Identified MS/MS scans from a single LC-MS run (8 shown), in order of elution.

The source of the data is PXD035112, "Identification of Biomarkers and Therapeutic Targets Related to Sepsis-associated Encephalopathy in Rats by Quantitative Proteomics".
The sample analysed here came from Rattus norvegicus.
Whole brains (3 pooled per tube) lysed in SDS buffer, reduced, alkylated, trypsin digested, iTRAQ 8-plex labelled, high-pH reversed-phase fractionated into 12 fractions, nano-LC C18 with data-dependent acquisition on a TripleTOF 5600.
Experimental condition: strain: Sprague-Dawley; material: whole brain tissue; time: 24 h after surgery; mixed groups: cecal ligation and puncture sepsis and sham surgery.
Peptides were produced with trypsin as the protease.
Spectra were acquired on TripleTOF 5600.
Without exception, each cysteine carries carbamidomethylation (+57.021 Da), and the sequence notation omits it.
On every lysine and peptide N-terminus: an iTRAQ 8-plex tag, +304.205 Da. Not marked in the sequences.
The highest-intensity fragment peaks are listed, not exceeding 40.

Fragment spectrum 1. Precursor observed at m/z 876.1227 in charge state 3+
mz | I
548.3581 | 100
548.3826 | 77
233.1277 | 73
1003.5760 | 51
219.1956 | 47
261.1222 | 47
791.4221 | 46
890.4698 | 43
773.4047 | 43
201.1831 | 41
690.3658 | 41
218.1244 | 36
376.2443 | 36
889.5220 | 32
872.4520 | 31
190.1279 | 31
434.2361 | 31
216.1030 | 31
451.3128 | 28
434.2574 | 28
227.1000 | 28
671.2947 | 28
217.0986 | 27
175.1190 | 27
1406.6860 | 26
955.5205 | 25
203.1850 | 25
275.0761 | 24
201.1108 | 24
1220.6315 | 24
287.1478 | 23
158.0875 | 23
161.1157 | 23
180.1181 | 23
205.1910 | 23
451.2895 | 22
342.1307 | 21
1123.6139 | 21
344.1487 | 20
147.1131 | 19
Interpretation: EQGATVLCGGEPYAPEDPK (confidence 0.90)
Peak annotations: 451.3128 = y1, 1123.6139 = y7, 434.2574 = b1, 690.3658 = b4, 791.4221 = b5, 1003.5760 = b7, 1220.6315 = b9, 1406.6860 = b11, 872.4520 = y5-NH3, 773.4047 = b5-H2O, 342.1307 = int. PED

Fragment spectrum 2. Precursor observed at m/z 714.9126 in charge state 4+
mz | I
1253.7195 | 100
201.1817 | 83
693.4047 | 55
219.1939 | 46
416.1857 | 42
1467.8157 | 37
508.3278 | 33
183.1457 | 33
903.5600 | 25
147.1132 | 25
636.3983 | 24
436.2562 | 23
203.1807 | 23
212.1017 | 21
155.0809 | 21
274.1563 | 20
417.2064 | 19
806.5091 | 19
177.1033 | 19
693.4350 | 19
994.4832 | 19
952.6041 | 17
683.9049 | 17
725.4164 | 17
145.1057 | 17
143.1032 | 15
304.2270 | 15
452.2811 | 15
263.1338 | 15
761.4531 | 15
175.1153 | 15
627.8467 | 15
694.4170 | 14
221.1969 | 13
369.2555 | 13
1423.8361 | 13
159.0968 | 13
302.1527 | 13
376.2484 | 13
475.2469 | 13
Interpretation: KSQSVDITAPGFNPLGGAGK (confidence 0.90)
Peak annotations: 636.3983 = y4, 806.5091 = y6, 903.5600 = y7, 452.2811 = y7++, 369.2555 = b1++, 952.6041 = b3, 1253.7195 = b6, 683.9049 = b7++, 725.4164 = b8-H2O++, 761.4531 = b9-NH3++

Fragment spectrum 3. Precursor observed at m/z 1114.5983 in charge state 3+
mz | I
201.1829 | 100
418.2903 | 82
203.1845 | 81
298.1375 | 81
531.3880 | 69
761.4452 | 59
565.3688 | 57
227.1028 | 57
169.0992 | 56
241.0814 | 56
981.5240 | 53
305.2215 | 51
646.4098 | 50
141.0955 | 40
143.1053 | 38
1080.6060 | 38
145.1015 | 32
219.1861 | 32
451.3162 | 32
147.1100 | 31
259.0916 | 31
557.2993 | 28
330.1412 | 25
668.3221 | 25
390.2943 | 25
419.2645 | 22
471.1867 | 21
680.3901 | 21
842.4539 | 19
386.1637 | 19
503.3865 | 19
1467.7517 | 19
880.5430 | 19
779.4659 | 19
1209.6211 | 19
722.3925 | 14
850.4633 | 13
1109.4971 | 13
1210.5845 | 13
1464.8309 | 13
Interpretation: LIDDYGVEEEPAELPEGTSLTVDNK (confidence 0.90)
Peak annotations: 451.3162 = y1, 565.3688 = y2, 680.3901 = y3, 779.4659 = y4, 418.2903 = b1, 531.3880 = b2, 646.4098 = b3, 761.4452 = b4, 981.5240 = b6, 1080.6060 = b7, 1209.6211 = b8, 390.2943 = a1, 503.3865 = a2

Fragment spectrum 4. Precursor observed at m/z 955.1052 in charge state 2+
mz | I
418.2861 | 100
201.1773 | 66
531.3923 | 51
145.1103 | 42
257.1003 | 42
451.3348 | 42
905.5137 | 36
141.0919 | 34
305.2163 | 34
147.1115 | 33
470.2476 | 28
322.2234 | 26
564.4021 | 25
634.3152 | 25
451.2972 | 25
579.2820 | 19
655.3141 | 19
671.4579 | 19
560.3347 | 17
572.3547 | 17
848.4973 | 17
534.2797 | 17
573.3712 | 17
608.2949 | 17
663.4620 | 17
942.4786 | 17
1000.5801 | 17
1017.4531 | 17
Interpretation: ILTTDGLIDVIK (confidence 0.90)
Peak annotations: 564.4021 = y2, 663.4620 = y3, 848.4973 = b5, 905.5137 = b6, 1000.5801 = b7-H2O

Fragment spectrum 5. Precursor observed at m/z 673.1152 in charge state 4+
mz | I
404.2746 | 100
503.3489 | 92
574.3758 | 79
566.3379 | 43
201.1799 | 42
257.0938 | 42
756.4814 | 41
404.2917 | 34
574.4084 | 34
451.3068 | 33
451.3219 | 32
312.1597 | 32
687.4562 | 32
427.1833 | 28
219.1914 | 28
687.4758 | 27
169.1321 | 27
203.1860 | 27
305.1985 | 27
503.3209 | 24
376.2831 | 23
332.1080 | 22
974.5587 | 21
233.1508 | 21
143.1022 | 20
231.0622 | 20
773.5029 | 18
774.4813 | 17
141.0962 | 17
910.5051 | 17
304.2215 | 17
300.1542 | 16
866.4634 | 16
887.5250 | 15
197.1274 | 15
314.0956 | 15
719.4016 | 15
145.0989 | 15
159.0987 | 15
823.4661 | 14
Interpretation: VVALSMSPVDDTFISGSLDK (confidence 0.90)
Peak annotations: 451.3219 = y1, 566.3379 = y2, 823.4661 = y5, 910.5051 = y6, 404.2746 = b1, 503.3489 = b2, 574.3758 = b3, 687.4758 = b4, 774.4813 = b5, 756.4814 = b5-H2O, 887.5250 = b6-H2O, 974.5587 = b7-H2O, 376.2831 = a1, 169.1321 = int. PV-CO, 197.1274 = int. PV, 314.0956 = int. DDT-H2O, 332.1080 = int. DDT

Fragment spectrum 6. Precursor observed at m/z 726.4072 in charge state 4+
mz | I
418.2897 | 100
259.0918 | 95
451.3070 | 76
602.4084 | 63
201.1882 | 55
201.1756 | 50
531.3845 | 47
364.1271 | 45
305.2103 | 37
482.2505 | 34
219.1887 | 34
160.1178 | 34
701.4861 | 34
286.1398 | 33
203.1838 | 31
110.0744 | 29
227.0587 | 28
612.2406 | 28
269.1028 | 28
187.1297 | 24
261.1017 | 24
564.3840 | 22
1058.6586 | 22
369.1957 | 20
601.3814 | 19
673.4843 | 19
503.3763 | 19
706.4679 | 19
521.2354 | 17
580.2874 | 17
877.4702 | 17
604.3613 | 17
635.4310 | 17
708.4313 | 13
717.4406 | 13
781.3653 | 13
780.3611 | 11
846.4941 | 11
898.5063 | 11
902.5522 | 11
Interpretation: ILAVNSVGLEDVMHEDAVAALK (confidence 0.90)
Peak annotations: 451.3070 = y1, 635.4310 = y3, 706.4679 = y4, 418.2897 = b1, 531.3845 = b2, 602.4084 = b3, 701.4861 = b4, 902.5522 = b6, 1058.6586 = b8, 503.3763 = a2, 673.4843 = a4, 305.2103 = tag ion

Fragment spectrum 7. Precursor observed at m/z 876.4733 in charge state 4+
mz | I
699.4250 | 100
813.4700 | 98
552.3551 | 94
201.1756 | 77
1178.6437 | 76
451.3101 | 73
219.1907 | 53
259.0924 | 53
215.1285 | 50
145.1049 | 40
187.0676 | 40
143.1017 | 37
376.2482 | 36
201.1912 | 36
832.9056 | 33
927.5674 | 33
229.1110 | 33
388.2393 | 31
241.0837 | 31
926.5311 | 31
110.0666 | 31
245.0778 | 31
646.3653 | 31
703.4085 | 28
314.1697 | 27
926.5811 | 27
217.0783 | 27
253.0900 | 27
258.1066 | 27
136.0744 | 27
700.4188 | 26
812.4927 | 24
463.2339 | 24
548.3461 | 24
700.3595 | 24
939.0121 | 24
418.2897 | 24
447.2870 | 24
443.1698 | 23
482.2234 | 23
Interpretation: TFFILHDINSDGVLDEQELEALFTK (confidence 0.90)
Peak annotations: 451.3101 = y1, 552.3551 = y2, 699.4250 = y3, 813.4700 = b4, 926.5811 = b5, 1178.6437 = b7, 646.3653 = b8++, 939.0121 = b14++, 314.1697 = int. LEA

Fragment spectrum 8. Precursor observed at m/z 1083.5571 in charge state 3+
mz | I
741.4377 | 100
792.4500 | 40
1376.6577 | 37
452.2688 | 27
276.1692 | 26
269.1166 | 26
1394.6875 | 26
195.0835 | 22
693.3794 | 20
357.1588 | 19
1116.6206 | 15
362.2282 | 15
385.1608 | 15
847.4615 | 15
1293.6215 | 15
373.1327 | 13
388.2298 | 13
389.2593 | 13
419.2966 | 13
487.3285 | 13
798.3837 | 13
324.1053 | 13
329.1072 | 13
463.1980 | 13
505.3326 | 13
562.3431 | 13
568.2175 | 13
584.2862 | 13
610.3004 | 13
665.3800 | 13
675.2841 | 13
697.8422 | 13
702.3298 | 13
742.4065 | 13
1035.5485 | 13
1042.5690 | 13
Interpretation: TVGMVAGDEETYEVFAELFDPVIQER (confidence 0.90)
Peak annotations: 741.4377 = y6, 1116.6206 = y9, 505.3326 = b2, 562.3431 = b3, 693.3794 = b4, 792.4500 = b5, 1035.5485 = b8, 1293.6215 = b10, 1394.6875 = b11, 1376.6577 = b11-H2O